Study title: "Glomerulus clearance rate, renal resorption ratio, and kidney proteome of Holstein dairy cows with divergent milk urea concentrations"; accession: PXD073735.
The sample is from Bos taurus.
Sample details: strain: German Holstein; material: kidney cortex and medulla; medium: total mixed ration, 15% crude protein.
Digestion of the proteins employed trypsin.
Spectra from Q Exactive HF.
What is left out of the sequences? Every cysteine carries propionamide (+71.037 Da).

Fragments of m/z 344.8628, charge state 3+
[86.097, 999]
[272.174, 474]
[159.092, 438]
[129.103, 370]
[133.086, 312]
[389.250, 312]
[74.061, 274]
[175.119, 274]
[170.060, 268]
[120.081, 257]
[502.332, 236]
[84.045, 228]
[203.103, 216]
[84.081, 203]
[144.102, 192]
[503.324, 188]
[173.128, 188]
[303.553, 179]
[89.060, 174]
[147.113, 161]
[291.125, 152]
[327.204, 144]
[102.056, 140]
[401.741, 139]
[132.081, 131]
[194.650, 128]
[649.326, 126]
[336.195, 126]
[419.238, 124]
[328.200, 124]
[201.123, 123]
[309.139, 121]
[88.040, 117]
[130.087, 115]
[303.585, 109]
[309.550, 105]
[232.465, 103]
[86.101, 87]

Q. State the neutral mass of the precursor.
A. That works out to 1031.567 Da: (m/z − 1.00728) × 3.

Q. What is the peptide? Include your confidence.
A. TEWLDLKK (strong, 90%)

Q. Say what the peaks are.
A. 86.097 Imm-L/I; 159.092 Imm-W; 129.103 y1-H2O; 74.061 y1(2+); 84.045 Imm-E-H2O; 203.103 a2; 84.081 Imm-K-NH3; 503.324 y4; 147.113 y1; 102.056 Imm-E; 401.741 y6(2+); 194.650 y3(2+); 88.040 Imm-D; 130.087 y1-NH3